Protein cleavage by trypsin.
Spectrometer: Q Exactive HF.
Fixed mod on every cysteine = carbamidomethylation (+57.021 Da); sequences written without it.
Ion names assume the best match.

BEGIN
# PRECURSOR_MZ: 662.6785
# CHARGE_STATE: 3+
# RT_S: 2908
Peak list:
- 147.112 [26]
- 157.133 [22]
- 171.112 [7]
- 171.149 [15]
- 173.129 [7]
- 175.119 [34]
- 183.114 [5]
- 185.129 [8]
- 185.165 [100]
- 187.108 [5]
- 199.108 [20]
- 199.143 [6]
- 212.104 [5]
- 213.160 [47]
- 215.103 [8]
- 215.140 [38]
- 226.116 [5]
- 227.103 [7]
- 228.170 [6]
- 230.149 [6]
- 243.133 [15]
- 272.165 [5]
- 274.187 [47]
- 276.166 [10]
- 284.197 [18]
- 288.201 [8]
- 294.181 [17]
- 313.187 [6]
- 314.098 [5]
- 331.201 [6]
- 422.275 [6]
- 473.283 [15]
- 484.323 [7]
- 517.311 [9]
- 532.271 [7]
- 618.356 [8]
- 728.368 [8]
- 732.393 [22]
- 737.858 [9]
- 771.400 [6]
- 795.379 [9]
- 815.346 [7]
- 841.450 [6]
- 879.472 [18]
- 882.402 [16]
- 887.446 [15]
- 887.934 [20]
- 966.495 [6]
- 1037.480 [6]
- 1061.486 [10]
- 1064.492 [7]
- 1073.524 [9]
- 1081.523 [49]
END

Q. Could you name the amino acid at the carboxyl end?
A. Lysine, K.

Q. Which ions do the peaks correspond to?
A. {"185.17": "a2", "213.16": "b2", "147.11": "y1", "284.20": "b3", "294.18": "y2", "887.45": "y16++", "1073.52": "y9", "737.86": "y13++", "795.38": "y14++", "422.28": "y3", "771.40": "y6"}

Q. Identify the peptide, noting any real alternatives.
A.
1. VIALDGDTKNSTFSDKFK | 0.99